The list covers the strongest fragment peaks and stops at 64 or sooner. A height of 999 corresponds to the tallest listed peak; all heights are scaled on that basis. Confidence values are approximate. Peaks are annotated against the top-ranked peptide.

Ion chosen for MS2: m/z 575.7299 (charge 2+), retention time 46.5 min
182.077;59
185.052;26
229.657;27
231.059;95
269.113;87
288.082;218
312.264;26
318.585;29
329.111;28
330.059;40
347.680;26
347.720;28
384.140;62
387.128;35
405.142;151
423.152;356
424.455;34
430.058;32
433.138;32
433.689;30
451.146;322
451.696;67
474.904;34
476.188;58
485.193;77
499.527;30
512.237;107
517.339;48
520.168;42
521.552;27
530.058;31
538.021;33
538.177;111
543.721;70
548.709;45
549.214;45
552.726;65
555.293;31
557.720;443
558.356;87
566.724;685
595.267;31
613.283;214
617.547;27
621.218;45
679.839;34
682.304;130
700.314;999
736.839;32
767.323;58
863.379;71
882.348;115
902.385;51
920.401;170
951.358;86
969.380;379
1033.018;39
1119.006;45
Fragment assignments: 269.113 (y2 +SY) | 384.140 (y3 +D) | 512.237 (y4 +K) | 613.283 (y5 +T) | 700.314 (y6 +S) | 863.379 (y7 +Y) | 920.401 (y8 +G) | 231.059 (b2 +DD) | 288.082 (b3 +G) | 451.146 (b4 +Y) | 538.177 (b5 +S) | 767.323 (b7 +TK) | 882.348 (b8 +D) | 969.380 (b9 +S) | 485.193 (b9 2+) | 595.267 (y5-H2O) | 682.304 (y6-H2O) | 902.385 (y8-H2O) | 451.696 (y8-H2O 2+) | 433.138 (b4-H2O) | 520.168 (b5-H2O) | 621.218 (b6-H2O) | 476.188 (b9-H2O 2+) | 423.152 (a4) | 566.724 (p-H2O 2+)
Peptide: DDGYSTKDSY
Est. probability: 99%
Share of listed intensity explained: 72%; Bond coverage: 8 of 9; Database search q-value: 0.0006; Observed mass: 1149.445 Da

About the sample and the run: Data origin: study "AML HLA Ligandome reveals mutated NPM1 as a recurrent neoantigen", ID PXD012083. The sample was taken from Homo sapiens. Sample conditions: material: peripheral blood mononuclear cells; clinical group: acute myeloid leukemia; extract: HLA-bound peptides (immunoprecipitation). Enzyme field: none; sample not digested. Fragmented by CID.